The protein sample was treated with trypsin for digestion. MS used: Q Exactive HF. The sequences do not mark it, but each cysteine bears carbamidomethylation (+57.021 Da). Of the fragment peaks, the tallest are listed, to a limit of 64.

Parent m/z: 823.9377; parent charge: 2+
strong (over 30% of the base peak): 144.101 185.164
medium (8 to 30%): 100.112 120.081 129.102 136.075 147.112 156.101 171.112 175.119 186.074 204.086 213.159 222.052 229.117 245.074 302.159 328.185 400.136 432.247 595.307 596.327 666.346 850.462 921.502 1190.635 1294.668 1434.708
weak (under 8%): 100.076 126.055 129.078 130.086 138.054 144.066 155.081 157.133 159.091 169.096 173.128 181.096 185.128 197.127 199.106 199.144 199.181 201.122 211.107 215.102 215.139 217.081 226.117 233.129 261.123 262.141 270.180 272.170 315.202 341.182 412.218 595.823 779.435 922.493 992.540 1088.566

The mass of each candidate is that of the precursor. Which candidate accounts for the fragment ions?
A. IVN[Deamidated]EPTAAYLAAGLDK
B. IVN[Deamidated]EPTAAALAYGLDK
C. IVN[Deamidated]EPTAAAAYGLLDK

Chosen: B (IVN[Deamidated]EPTAAALAYGLDK).

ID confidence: 99%
Marked peaks: 129.10 = y1-H2O; 130.09 = y1-NH3; 136.08 = imm Y; 147.11 = y1; 185.16 = a2; 213.16 = b2; 262.14 = y2; 328.19 = b3; 341.18 = internal-PTAA; 412.22 = internal-PTAAA; 432.25 = y4; 595.31 = y5; 595.82 = y12++; 666.35 = y6; 779.44 = y7; 850.46 = y8; 921.50 = y9; 992.54 = y10; 1190.64 = y12; 1434.71 = y14